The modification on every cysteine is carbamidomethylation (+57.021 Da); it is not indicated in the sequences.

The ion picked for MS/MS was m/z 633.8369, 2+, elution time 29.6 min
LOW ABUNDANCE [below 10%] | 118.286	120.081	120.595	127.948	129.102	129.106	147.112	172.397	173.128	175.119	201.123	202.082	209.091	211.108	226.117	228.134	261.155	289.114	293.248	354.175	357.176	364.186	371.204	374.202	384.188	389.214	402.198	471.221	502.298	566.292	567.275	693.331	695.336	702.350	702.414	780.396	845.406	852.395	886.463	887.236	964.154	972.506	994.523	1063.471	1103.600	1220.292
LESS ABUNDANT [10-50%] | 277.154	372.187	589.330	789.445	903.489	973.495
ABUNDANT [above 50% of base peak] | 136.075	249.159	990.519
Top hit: YISNSLSIQNK - confident
Modifications: none
Molecular formula: C55H91N15O19
Calculated mass: 1265.6616 Da
Error: -1.8 ppm
Intensity explained: 84%
Bond coverage: 10 of 10
From protein: Uncharacterized protein (Fjoh_1439, A5FJZ9)
Species: Flavobacterium johnsoniae
Order not fixed by the main ion series: none
Labelled peaks: 249.159 a2+, 990.519 y9+, 136.075 imm Y, 589.330 y5+, 372.187 y3-NH3+, 277.154 b2+, 973.495 y9-NH3+, 789.445 y7+, 903.489 y8+, 261.155 y2+, 389.214 y3+, 371.204 y3-H2O+, 129.102 y1-H2O+, 702.414 y6+, 502.298 y4+, 201.123 internal-IS, 1103.600 y10+, 202.082 internal-SN, 147.112 y1+, 289.114 internal-SNS, 972.506 y9-H2O+, 173.128 internal-IS-CO, 364.186 b3+, 886.463 y8-NH3+, 402.198 internal-ISNS

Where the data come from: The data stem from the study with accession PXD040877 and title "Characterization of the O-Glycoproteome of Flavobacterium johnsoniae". The material is from Flavobacterium johnsoniae UW101. Enzyme used for proteolysis: trypsin. Instrument used: Orbitrap Fusion Lumos.